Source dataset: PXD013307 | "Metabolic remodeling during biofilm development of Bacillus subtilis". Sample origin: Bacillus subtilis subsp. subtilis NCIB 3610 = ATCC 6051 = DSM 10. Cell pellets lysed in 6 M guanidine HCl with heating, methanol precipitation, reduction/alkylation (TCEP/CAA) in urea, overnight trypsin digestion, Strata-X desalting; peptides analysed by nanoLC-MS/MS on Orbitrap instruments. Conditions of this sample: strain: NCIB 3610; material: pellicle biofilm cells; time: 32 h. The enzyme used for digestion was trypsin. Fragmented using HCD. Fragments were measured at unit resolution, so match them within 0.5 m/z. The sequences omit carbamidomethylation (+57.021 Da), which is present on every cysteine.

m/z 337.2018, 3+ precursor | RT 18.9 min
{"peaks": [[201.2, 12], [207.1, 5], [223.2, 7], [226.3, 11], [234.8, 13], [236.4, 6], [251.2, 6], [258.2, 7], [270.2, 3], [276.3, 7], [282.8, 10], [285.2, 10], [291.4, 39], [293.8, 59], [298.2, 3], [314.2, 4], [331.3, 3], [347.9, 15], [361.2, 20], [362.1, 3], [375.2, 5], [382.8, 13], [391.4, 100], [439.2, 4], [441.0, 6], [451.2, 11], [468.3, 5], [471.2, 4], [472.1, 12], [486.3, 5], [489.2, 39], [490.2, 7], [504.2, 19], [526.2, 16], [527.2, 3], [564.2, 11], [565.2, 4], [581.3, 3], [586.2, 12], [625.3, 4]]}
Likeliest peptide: EVSIIHRR, probability 99%
Calculated monoisotopic mass: 1008.5829 Da
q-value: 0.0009
Taxon: Bacillus subtilis
Neutral mass: 1008.584 Da
Order not shown by the fragments: H6-R8
Annotation:
201.2 → a2+
234.8 → y3++
291.4 → y4++
298.2 → b3-H2O+
314.2 → y2-NH3+
347.9 → y5++
391.4 → y6++
441.0 → y7++
451.2 → y3-NH3+
468.3 → y3+
581.3 → y4+